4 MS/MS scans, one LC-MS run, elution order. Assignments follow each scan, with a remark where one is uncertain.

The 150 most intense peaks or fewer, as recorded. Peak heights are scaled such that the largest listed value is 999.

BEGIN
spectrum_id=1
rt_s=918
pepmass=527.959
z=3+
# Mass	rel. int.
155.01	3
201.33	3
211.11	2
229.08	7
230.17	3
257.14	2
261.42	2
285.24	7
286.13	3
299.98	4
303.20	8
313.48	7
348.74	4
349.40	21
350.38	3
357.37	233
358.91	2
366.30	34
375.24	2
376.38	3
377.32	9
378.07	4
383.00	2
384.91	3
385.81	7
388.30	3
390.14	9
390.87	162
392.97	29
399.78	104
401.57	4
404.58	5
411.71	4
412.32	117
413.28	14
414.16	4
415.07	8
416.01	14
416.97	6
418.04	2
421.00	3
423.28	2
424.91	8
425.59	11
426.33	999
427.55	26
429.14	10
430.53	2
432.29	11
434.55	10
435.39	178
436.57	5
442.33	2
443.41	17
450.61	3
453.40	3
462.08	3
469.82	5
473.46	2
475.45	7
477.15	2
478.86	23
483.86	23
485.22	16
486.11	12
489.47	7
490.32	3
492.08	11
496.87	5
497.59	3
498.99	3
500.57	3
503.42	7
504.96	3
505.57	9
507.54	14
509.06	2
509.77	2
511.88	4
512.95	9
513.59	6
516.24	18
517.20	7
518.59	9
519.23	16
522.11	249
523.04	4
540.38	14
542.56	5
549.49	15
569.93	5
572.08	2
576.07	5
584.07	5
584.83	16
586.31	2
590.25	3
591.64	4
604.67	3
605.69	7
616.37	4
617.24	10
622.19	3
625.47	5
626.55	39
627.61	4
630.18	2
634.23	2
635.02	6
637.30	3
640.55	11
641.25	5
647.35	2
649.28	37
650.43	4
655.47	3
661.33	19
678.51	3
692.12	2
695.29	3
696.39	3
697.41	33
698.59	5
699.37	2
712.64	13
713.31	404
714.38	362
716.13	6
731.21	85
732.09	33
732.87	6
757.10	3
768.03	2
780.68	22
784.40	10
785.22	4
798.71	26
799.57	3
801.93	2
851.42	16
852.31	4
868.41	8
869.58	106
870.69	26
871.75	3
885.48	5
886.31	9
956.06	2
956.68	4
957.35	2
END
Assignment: unassigned

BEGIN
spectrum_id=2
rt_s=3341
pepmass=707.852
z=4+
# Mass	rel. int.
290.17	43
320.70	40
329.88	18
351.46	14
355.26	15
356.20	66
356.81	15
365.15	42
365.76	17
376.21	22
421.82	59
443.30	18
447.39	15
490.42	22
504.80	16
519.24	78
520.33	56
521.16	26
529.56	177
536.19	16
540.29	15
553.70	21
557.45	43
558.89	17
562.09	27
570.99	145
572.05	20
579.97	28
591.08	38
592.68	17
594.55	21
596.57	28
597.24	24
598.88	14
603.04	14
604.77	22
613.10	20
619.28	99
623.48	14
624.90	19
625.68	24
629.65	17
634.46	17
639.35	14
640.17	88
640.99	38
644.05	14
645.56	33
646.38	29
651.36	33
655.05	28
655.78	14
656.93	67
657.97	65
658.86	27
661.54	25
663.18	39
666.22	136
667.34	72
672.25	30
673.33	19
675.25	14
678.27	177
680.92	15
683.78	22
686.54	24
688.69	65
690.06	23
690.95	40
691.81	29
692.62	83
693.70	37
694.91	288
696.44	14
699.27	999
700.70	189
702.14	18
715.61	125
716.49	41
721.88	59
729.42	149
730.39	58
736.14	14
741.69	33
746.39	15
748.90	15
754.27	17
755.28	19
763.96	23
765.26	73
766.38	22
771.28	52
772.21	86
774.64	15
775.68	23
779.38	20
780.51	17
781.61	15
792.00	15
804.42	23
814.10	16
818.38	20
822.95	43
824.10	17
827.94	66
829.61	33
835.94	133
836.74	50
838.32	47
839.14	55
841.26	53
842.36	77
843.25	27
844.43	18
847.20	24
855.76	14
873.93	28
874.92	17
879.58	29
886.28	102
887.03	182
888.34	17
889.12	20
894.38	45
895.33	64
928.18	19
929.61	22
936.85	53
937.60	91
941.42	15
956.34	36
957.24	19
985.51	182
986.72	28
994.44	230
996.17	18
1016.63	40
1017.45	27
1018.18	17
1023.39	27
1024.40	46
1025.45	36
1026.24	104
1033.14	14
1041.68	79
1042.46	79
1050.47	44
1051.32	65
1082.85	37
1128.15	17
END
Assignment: none found

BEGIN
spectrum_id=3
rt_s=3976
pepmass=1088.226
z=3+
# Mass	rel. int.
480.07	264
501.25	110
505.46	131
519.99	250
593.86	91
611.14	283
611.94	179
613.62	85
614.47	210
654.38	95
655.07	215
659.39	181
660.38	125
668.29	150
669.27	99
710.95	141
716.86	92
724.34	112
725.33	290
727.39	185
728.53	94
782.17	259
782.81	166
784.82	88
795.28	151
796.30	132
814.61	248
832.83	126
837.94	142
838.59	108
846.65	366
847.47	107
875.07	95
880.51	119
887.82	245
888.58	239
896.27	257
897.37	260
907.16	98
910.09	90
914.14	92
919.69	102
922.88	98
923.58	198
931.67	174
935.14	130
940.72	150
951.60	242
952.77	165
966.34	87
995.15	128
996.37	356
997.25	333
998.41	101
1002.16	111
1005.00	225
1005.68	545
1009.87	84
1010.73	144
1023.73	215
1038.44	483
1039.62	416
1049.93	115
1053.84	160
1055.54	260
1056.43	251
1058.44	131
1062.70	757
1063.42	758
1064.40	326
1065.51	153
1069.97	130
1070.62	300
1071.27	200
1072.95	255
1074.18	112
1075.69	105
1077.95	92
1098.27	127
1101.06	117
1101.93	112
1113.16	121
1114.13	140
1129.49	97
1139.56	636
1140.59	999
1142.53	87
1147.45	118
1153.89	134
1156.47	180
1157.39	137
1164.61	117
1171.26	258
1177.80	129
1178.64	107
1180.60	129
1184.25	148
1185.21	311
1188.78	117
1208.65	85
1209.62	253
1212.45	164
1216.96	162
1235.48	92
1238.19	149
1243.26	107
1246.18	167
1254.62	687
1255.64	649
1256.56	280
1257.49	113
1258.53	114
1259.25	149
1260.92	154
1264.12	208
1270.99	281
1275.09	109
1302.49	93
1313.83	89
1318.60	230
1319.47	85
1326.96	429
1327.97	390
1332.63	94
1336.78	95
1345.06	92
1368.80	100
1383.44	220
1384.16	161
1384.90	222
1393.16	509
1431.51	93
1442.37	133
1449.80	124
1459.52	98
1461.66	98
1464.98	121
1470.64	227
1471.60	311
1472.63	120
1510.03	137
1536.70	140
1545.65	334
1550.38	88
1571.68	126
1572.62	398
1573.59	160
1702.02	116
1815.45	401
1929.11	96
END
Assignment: [TMT6plex]-LTGILSHSPSLLNETSEN[Deamidated]GWTALMYAAR 0.98
Ions assigned: y4 = 480.07; b3 = 501.25; b8++ = 519.99; y5 = 611.14; b4 = 614.47; y6 = 724.34; b5 = 727.39; b5 isotope = 728.53; y7 = 795.28; b14++ = 846.65; y8 = 896.27; b16++ or y26+++ = 940.72; b7 = 951.60; b7 isotope = 952.77; b17++ = 1005.00; b8 = 1038.44; b18++ = 1062.70; y20++ = 1113.16; y10 = 1139.56; y21++ = 1156.47; b20++ = 1184.25; y11 = 1254.62; y11 isotope = 1255.64; b23++ = 1326.96; y13 = 1470.64; y14 = 1571.68

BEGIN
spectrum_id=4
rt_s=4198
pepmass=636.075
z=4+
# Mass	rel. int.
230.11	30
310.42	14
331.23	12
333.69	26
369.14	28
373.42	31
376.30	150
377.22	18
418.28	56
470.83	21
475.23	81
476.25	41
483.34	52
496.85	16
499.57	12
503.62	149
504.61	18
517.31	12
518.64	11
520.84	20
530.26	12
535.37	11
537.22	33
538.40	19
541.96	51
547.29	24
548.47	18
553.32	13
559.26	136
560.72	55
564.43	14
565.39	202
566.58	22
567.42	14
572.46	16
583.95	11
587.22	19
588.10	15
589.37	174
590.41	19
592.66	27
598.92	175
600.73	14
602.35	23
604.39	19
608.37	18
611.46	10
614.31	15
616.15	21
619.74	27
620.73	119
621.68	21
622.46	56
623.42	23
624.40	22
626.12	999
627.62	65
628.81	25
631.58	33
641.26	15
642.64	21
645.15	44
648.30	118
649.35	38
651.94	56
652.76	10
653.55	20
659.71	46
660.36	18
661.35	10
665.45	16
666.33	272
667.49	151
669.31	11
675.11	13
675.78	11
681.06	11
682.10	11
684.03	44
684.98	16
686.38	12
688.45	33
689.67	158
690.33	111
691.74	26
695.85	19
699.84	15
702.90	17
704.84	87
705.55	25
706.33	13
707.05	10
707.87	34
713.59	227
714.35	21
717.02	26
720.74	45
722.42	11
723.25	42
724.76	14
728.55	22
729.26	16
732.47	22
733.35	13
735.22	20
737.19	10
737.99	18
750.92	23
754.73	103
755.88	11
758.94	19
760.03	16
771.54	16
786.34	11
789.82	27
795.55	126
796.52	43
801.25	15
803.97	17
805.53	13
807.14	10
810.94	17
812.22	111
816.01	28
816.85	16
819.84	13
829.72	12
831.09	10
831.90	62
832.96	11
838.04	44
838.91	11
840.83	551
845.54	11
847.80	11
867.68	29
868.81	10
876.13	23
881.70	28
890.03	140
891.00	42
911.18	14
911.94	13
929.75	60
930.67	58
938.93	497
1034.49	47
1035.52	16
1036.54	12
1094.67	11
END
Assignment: [TMT6plex]-TSFTPVGDVFELNFMNVK[TMT6plex] plus a calcium ion in place of two protons (+37.947 Da), site not determined 0.90
Ions assigned: y1 = 376.30; y1 isotope = 377.22; b2 = 418.28; y2 = 475.23; b3-H2O = 547.29; b3 = 565.39; b3 isotope = 566.58; y3 = 589.37; y3 isotope = 590.41; b4-H2O = 648.30; b4-H2O isotope = 649.35; b4 = 666.33; b4 isotope = 667.49; y9++ = 704.84; y10++ = 754.73; y11++ = 812.22; y12++ = 840.83; y13++ = 890.03; y14++ = 938.93; b8 = 1034.49; b8 isotope = 1035.52

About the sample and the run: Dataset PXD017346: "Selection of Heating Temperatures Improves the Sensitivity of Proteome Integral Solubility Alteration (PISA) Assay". Origin (species): Homo sapiens. The study evaluates how the choice of heating temperatures affects the sensitivity of the proteome integral solubility alteration (PISA) thermal shift assay. Human cell line lysate was treated with a ligand (here 10 mM NAD) or control, heated at selected temperatures (52 and 54 °C), and the soluble fractions were compared by TMT-based quantitative proteomics. Conditions of this sample: material: cell line lysate. For digestion, trypsin was used. Which instrument and fragmentation? Orbitrap Fusion and CID. Fragment tolerance: 0.5 m/z.